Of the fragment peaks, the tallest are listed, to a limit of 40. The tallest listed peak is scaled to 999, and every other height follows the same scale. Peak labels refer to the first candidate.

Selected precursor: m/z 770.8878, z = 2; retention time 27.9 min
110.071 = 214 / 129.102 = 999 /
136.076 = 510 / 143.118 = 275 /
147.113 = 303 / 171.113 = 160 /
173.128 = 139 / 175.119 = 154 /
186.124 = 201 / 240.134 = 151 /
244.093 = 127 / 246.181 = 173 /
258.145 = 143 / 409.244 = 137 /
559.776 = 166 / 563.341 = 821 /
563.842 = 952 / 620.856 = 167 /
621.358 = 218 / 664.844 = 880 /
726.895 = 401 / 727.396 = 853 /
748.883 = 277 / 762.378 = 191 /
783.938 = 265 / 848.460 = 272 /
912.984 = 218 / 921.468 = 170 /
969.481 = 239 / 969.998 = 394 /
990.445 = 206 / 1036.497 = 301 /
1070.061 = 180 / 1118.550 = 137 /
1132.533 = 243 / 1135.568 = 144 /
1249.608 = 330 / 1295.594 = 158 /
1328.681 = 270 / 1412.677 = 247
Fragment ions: [(129.10, "y1-H2O"), (136.08, "imm. Y"), (147.11, "y1"), (246.18, "y2"), (409.24, "y3"), (559.78, "y9-NH3^2"), (762.38, "p-NH3^2"), (921.47, "y7"), (1036.50, "y8"), (1132.53, "b9"), (1135.57, "y9"), (1249.61, "y10"), (1295.59, "b10"), (1412.68, "y11")]
Likeliest peptide: KYNVDTFTYYVK (almost certain)
Monoisotopic mass: 1539.7609 Da
Mass error: +0.1 ppm
Intensity explained: 33%
Backbone bonds with an ion: 8 of 11
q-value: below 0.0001
Protein: site-specific DNA-methyltransferase (cytosine-N(4)-specific) (Amuc_0325, B2UMV9)
Position in protein: 98-109
Protein's organism: Akkermansia muciniphila
Measured neutral mass: 1539.761 Da

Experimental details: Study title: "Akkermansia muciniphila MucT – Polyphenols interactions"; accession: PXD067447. Sample origin: Akkermansia muciniphila ATCC BAA-835. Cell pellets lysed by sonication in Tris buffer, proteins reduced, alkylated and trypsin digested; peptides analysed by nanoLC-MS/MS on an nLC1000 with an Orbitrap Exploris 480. Conditions of this sample: strain: MucT (ATCC BAA-835); material: cells; medium: basal medium; treatment: vehicle control; time: 21 h. Peptides were produced with trypsin as the protease. Data were collected with HCD fragmentation on Orbitrap Exploris 480.